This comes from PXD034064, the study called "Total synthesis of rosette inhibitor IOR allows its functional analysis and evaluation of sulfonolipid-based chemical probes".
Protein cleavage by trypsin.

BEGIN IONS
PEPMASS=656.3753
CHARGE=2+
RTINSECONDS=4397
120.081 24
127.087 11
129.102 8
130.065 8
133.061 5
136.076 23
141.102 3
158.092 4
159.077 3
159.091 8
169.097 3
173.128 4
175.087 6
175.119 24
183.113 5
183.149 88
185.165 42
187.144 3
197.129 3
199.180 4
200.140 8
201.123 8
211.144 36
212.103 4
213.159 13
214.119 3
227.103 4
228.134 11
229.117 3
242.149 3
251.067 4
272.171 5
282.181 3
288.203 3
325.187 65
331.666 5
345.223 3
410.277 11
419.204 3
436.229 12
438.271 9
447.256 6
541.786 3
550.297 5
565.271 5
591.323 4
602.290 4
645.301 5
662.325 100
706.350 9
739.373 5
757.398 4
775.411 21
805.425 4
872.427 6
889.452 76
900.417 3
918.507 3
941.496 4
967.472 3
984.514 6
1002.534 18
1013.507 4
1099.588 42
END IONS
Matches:
#1 IVPINLPEFGGR - 99%
Modified residues: none
Chemical formula: C61H98N16O16
Calculated monoisotopic mass: 1310.7347 Da
Intensity explained: 77%
Cleavages seen: 8 of 11
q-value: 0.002
Organism: Salpingoeca rosetta
Measured neutral mass: 1310.736 Da
What each peak is: 662.325 is y6 | 183.149 is internal PI-CO | 889.452 is y8 | 325.187 is internal PIN | 185.165 is a2 | 1099.588 is y10 | 211.144 is internal PI | 120.081 is Imm-F | 175.119 is y1 | 775.411 is y7 | 1002.534 is y9 | 213.159 is b2 | 436.229 is y4 | 228.134 is internal IN | 438.271 is internal PINL | 200.140 is internal IN-CO | 984.514 is y9-H2O | 872.427 is y8-NH3 | 550.297 is y10++ | 565.271 is y5 | 645.301 is y6-NH3 | 331.666 is y6++ | 591.323 is y11-NH3++ | 158.092 is y1-NH3 | 227.103 is internal PE | 757.398 is y7-H2O | 541.786 is y10-NH3++ | 197.129 is internal VP | 419.204 is y4-NH3